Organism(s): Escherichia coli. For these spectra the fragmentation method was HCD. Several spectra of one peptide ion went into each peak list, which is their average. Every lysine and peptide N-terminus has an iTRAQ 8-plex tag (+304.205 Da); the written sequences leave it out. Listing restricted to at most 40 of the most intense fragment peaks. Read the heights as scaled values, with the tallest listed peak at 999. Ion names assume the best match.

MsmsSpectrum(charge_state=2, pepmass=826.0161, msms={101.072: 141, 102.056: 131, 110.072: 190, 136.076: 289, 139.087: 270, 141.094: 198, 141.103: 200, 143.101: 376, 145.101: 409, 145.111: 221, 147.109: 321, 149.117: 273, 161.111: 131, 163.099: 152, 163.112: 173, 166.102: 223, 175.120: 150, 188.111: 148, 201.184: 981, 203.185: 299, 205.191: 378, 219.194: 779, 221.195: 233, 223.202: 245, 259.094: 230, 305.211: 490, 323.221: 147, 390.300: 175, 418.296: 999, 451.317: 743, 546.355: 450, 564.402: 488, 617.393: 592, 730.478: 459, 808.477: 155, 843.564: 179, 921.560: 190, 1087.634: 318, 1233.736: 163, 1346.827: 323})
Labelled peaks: 451.317 [y1], 564.402 [y2], 808.477 [y4], 921.560 [y5], 1233.736 [y8], 418.296 [b1], 546.355 [b2], 617.393 [b3], 730.478 [b4], 843.564 [b5], 1087.634 [b7], 390.300 [a1], 101.072 [imm(Q)], 102.056 [imm(E)], 305.211 [whole tag]
Putative IDs:
  IQAIIEDIK (99%)
Modifications: only the fixed ones
Formula: C61[13C]14H131N17[15N]2O21
From protein: Protein translocase subunit SecA (secA, P10408)
Protein's organism: Escherichia coli